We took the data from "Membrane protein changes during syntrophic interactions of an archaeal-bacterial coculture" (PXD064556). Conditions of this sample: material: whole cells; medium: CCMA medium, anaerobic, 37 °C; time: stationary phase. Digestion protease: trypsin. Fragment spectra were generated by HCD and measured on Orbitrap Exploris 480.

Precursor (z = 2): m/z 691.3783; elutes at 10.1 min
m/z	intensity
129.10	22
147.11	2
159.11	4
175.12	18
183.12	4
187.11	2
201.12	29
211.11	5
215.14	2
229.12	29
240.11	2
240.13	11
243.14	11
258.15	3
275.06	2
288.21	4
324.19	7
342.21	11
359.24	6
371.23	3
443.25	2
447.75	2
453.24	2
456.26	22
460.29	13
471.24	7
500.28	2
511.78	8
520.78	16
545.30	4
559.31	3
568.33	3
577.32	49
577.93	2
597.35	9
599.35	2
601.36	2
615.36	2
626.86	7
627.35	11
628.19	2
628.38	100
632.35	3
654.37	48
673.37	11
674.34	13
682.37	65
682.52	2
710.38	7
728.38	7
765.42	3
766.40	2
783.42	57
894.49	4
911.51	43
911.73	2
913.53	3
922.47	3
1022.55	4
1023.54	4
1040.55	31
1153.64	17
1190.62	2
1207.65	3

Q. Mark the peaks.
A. [(175.12, "y1"), (201.12, "a2"), (211.11, "b2-H2O"), (215.14, "internal LE-CO"), (229.12, "b2"), (240.13, "internal EK-H2O"), (243.14, "internal LE"), (258.15, "internal EK"), (288.21, "y2"), (324.19, "b3-H2O"), (342.21, "b3"), (359.24, "y3"), (371.23, "internal LEK"), (443.25, "a4"), (453.24, "b4-H2O"), (456.26, "y8++"), (460.29, "y4"), (471.24, "b4"), (511.78, "y9-H2O++"), (520.78, "y9++"), (577.32, "y10++"), (597.35, "y5"), (599.35, "b5"), (626.86, "y11++"), (654.37, "y6"), (682.37, "prec-H2O++"), (710.38, "b6-H2O"), (728.38, "b6"), (783.42, "y7"), (894.49, "y8-NH3"), (911.51, "y8"), (922.47, "b8"), (1022.55, "y9-H2O"), (1023.54, "y9-H2O 13C"), (1040.55, "y9"), (1153.64, "y10"), (1190.62, "b11-NH3"), (1207.65, "b11")]

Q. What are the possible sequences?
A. EVLEKEGHTALR (confident, 99%)

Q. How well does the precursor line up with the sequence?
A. Referenced to the computed m/z of 691.3753, the error is +4.3 ppm.

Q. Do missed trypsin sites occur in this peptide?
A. Cleavage was missed after K5, for a total of 1.